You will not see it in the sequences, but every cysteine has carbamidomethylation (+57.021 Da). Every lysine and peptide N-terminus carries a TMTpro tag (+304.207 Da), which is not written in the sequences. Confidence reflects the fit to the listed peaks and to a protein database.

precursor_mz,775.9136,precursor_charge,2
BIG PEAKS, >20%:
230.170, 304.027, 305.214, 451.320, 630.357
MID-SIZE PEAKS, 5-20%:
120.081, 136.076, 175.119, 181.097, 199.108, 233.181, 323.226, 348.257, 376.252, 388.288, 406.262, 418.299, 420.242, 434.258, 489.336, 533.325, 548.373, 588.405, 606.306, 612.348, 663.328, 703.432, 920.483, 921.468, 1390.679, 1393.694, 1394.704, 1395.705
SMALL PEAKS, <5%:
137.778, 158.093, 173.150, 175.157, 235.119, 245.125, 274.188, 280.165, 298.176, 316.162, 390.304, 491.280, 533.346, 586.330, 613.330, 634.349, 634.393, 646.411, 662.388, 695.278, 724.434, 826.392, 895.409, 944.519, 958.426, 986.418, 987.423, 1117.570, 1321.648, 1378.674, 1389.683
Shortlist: {"EVLCDPTVASR": 0.98}
Mods: only the fixed ones; Molecular formula: C59[13C]7H112N16[15N]2O22S; Theoretical neutral mass: 1549.8095 Da; Precursor error: +2.0 ppm; Share of listed intensity explained: 38%; Backbone bonds with an ion: 5 of 10; Organism: Rattus norvegicus; Order not shown by the fragments: C4-D5, P6-S10
Peak assignments: {"y1-NH3": 158.09, "y1": 175.12, "y2-NH3": 245.13, "internal PTV-H2O": 280.17, "internal PTV": 298.18, "tag ion": 305.21, "y3-NH3": 316.16, "a1": 406.26, "b1": 434.26, "b2": 533.33, "y6-H2O": 612.35, "y6-NH3": 613.33, "y6": 630.36, "b3": 646.41, "b5": 921.47, "y10": 1117.57}

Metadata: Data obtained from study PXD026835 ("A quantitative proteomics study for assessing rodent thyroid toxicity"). Organism of origin: Rattus norvegicus. Sample details: strain: Wistar (RjHan:WI), male; material: liver; fraction: 1. Digestion: trypsin. These are HCD spectra acquired on Q Exactive HF.